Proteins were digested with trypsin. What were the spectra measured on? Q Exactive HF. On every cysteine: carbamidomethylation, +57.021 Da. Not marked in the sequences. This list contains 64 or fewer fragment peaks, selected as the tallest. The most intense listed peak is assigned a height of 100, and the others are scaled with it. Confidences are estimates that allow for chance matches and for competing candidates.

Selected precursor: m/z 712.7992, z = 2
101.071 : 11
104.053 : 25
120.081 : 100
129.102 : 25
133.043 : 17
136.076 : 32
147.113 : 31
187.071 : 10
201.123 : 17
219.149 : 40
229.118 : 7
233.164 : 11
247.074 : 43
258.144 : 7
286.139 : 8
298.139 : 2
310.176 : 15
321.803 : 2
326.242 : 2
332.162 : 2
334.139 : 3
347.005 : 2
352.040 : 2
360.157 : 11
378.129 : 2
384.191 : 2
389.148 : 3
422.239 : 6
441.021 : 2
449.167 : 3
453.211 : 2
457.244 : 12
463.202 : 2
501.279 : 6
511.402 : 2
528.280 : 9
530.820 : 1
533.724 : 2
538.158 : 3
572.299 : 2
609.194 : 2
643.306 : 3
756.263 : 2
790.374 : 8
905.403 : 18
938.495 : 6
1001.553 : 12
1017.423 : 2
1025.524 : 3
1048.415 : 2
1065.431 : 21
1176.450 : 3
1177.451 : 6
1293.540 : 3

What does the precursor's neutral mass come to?
1423.584 Da, calculated as (m/z − 1.00728) × 2.

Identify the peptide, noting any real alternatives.
MDICDFDAFYK, probability 0.99

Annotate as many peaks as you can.
120.081 F immonium
247.074 b2
136.076 Y immonium
147.113 y1
129.102 y1-H2O
104.053 M immonium
1065.431 y8
905.403 y7
201.123 DI-CO internal
133.043 C(cam) immonium
310.176 y2
457.244 y3
360.157 b3
187.071 DA internal
528.280 y4
790.374 y6
229.118 DI internal
643.306 y5
334.139 FDA internal
449.167 DFDA internal
538.158 CDFD internal
1293.540 y10
389.148 DIC internal
1048.415 y8-NH3
378.129 DFD internal
332.162 a3

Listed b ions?
b2 and b3.

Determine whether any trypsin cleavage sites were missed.
It has none.